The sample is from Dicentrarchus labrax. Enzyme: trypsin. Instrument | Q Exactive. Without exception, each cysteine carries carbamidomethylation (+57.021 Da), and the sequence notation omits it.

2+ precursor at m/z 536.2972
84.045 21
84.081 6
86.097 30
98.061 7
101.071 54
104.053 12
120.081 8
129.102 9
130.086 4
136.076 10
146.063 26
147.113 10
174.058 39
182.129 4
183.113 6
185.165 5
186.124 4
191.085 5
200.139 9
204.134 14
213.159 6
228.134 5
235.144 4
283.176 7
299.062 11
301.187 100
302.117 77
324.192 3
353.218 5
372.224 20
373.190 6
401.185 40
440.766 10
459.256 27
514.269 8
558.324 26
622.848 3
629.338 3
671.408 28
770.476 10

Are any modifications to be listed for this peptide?
Yes; acetylation on the N-terminus.

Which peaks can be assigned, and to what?
147.113 (y(1) +K), 204.134 (y(2) +G), 301.187 (y(3) +P), 372.224 (y(4) +A), 459.256 (y(5) +S), 558.324 (y(6) +V), 671.408 (y(7) +L), 770.476 (y(8) +V), 174.058 (b(1) +(ac)-M), 302.117 (b(2) +Q), 401.185 (b(3) +V), 514.269 (b(4) +L), 129.102 (y(1)-H2O), 130.086 (y(1)-NH3), 186.124 (y(2)-H2O), 283.176 (y(3)-H2O), 440.766 (y(9)-H2O^2), 146.063 (a(1)), 373.190 (a(3)), 185.165 (int. VL-CO), 200.139 (int. QV-CO), 213.159 (int. VL), 228.134 (int. QV), 84.045 (immonium Q-NH3), 84.081 (immonium K-NH3), 86.097 (immonium L/I), 101.071 (immonium Q), 104.053 (immonium M)

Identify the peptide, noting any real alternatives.
(ac)-MQVLVSAPGK, probability 99%

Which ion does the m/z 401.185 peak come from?
The signal at m/z 401.185 is annotated b(3): the first 3 residues (MQV), charge 1+.

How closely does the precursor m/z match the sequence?
The mass error is +0.4 ppm, as the calculated m/z is 536.2970.